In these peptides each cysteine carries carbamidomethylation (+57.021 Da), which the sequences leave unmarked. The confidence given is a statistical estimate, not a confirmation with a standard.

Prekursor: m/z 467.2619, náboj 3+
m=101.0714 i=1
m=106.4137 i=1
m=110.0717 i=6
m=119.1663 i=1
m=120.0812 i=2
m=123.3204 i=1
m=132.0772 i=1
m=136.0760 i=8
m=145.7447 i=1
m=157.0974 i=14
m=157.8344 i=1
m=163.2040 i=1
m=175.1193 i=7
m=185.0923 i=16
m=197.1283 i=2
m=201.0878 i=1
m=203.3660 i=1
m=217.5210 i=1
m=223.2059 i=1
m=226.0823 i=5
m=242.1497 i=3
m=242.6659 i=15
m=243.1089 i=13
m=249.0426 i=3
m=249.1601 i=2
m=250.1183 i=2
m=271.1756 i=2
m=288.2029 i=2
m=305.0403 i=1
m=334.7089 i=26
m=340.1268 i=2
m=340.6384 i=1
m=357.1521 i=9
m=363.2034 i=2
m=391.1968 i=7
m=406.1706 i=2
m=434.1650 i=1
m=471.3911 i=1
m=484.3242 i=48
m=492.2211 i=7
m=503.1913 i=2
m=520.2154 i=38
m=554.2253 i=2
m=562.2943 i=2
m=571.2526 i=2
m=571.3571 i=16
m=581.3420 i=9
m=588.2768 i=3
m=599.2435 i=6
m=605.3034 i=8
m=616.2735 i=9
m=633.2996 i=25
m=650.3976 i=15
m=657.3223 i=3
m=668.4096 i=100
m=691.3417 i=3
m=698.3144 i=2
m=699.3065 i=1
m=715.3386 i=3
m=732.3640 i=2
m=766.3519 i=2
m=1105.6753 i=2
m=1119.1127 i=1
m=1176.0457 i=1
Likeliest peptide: NQNYLVPSPVLR (confident, 99%)
Modifications: none | Chemical formula: C63H102N18O18 | Bonds covered: 9 of 11 | Source protein: Zinc finger protein 639 (ZNF639, Q9UID6) | Location: 81-92 | Species: Homo sapiens
Peak labels:
m=101.0714 i=1 [immonium Q]
m=106.4137 i=1 [unknown]
m=110.0717 i=6 [unknown]
m=119.1663 i=1 [unknown]
m=120.0812 i=2 [unknown]
m=123.3204 i=1 [unknown]
m=132.0772 i=1 [unknown]
m=136.0760 i=8 [immonium Y]
m=145.7447 i=1 [unknown]
m=157.0974 i=14 [int. PS-CO]
m=157.8344 i=1 [unknown]
m=163.2040 i=1 [unknown]
m=175.1193 i=7 [y1+]
m=185.0923 i=16 [int. PS]
m=197.1283 i=2 [int. VP]
m=201.0878 i=1 [unknown]
m=203.3660 i=1 [unknown]
m=217.5210 i=1 [unknown]
m=223.2059 i=1 [unknown]
m=226.0823 i=5 [b2-NH3+]
m=242.1497 i=3 [unknown]
m=242.6659 i=15 [y4++]
m=243.1089 i=13 [b2+]
m=249.0426 i=3 [unknown]
m=249.1601 i=2 [unknown]
m=250.1183 i=2 [unknown]
m=271.1756 i=2 [y2-NH3+]
m=288.2029 i=2 [y2+]
m=305.0403 i=1 [unknown]
m=334.7089 i=26 [y6++]
m=340.1268 i=2 [b3-NH3+]
m=340.6384 i=1 [unknown]
m=357.1521 i=9 [b3+]
m=363.2034 i=2 [unknown]
m=391.1968 i=7 [int. NYL]
m=406.1706 i=2 [int. QNY]
m=434.1650 i=1 [unknown]
m=471.3911 i=1 [unknown]
m=484.3242 i=48 [y4+]
m=492.2211 i=7 [a4+]
m=503.1913 i=2 [b4-NH3+]
m=520.2154 i=38 [b4+]
m=554.2253 i=2 [unknown]
m=562.2943 i=2 [unknown]
m=571.2526 i=2 [unknown]
m=571.3571 i=16 [y5+]
m=581.3420 i=9 [unknown]
m=588.2768 i=3 [unknown]
m=599.2435 i=6 [unknown]
m=605.3034 i=8 [a5+]
m=616.2735 i=9 [b5-NH3+]
m=633.2996 i=25 [b5+]
m=650.3976 i=15 [y6-H2O+]
m=657.3223 i=3 [unknown]
m=668.4096 i=100 [y6+]
m=691.3417 i=3 [unknown]
m=698.3144 i=2 [unknown]
m=699.3065 i=1 [unknown]
m=715.3386 i=3 [b6-NH3+]
m=732.3640 i=2 [b6+]
m=766.3519 i=2 [unknown]
m=1105.6753 i=2 [unknown]
m=1119.1127 i=1 [unknown]
m=1176.0457 i=1 [unknown]

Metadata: The origin of the sample is Homo sapiens. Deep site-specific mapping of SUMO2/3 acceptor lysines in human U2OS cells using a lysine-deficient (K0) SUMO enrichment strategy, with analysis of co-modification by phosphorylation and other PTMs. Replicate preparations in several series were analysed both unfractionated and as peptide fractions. Experimental condition: strain: U2OS; material: cells; method: Q Exactive HF; fraction: F5. Protease: trypsin. The data were collected using HCD fragmentation.